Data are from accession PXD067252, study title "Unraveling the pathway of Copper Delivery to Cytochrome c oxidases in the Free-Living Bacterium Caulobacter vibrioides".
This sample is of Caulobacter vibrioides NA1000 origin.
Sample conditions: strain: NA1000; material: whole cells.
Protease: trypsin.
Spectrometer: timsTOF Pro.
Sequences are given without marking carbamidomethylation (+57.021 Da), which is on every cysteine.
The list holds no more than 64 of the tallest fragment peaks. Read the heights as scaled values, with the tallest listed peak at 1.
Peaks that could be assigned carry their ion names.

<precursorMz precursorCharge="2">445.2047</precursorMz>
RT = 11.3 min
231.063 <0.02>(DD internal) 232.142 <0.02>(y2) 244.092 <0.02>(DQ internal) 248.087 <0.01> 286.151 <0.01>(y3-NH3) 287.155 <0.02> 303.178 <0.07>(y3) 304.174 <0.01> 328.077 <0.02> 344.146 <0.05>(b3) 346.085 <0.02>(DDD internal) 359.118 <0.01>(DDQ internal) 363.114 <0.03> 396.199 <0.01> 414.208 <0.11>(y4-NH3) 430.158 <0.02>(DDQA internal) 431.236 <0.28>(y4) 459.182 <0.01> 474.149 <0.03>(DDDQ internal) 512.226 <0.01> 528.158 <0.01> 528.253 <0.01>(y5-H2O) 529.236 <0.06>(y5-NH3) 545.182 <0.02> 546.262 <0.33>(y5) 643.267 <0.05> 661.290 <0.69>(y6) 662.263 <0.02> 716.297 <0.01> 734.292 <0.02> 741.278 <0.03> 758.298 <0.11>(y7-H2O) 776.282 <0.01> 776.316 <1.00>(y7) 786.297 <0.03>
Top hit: IDDDQAGR, probability 99%
Elemental formula: C34H56N12O16 | Calculated mass: 888.3937 Da | Error: +1.3 ppm | Explained intensity: 90% | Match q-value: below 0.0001 | Protein: TonB-dependent outer membrane receptor (CCNA_01738, A0A0H3C848) | Protein positions: 646-653 | Species: Caulobacter vibrioides | Measured neutral mass: 888.395 Da | Stretches of unproven order: G7-R8